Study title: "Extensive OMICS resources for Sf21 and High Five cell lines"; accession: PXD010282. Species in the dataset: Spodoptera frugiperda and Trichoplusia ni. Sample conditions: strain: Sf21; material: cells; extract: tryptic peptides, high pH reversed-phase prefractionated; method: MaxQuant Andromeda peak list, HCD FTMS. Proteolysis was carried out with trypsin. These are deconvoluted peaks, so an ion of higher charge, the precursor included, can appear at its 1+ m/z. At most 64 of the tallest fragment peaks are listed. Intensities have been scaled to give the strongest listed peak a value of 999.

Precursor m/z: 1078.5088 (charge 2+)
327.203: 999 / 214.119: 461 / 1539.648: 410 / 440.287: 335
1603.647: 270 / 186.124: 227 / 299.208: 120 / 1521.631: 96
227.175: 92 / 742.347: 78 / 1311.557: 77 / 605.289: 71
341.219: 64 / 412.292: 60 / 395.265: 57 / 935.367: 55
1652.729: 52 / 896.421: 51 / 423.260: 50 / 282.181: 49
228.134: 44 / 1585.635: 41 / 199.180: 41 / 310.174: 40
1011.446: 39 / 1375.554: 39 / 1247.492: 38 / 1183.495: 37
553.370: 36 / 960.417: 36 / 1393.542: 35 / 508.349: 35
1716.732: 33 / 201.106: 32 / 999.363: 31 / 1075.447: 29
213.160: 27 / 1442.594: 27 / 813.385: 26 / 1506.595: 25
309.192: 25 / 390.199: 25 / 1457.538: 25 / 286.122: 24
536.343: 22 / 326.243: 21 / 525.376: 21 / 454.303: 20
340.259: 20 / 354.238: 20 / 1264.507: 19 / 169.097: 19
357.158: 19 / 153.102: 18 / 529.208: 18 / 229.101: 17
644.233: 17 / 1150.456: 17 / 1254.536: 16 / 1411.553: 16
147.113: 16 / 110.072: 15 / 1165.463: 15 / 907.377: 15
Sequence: NVLLLPMGAGDDM(ox)AHSQNEK (99%)
Mass error: -0.3 ppm | Cleavages seen: 14 of 19 | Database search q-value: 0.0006 | Neutral mass: 2155.003 Da | Residues whose order the peaks leave open: N1-V2, G8-A9, G10-D11, S16-Q17, N18-E19
Matched peaks:
327.203: 999 (b3) / 214.119: 461 (b2) / 1539.648: 410 (y15-CH4SO) / 440.287: 335 (b4)
1603.647: 270 (y15) / 186.124: 227 (a2) / 299.208: 120 (a3) / 1521.631: 96 (n/a)
227.175: 92 (LL internal) / 742.347: 78 (y6) / 1311.557: 77 (y13-CH4SO) / 605.289: 71 (y5)
341.219: 64 (n/a) / 412.292: 60 (a4) / 395.265: 57 (n/a) / 935.367: 55 (n/a)
1652.729: 52 (y16-CH4SO) / 896.421: 51 (y8-CH4SO) / 423.260: 50 (b4-NH3) / 282.181: 49 (n/a)
228.134: 44 (n/a) / 1585.635: 41 (y15-H2O) / 199.180: 41 (LL-CO internal) / 310.174: 40 (b3-NH3)
1011.446: 39 (y9-CH4SO) / 1375.554: 39 (y13) / 1247.492: 38 (y11) / 1183.495: 37 (y11-CH4SO)
553.370: 36 (b5) / 960.417: 36 (y8) / 1393.542: 35 (n/a) / 508.349: 35 (n/a)
1716.732: 33 (y16) / 201.106: 32 (PM-CO internal) / 999.363: 31 (n/a) / 1075.447: 29 (y9)
213.160: 27 (VL internal) / 1442.594: 27 (y14-CH4SO) / 813.385: 26 (y7) / 1506.595: 25 (y14)
309.192: 25 (b3-H2O) / 390.199: 25 (y3) / 1457.538: 25 (n/a) / 286.122: 24 (PMG internal)
536.343: 22 (b5-NH3) / 326.243: 21 (VLL internal) / 525.376: 21 (a5) / 454.303: 20 (n/a)
340.259: 20 (LLL internal) / 354.238: 20 (n/a) / 1264.507: 19 (n/a) / 169.097: 19 (n/a)
357.158: 19 (PMGA internal) / 153.102: 18 (n/a) / 529.208: 18 (PMGAGD internal) / 229.101: 17 (PM internal)
644.233: 17 (n/a) / 1150.456: 17 (n/a) / 1254.536: 16 (y12-CH4SO) / 1411.553: 16 (n/a)
147.113: 16 (y1) / 110.072: 15 (imm(H)) / 1165.463: 15 (n/a) / 907.377: 15 (n/a)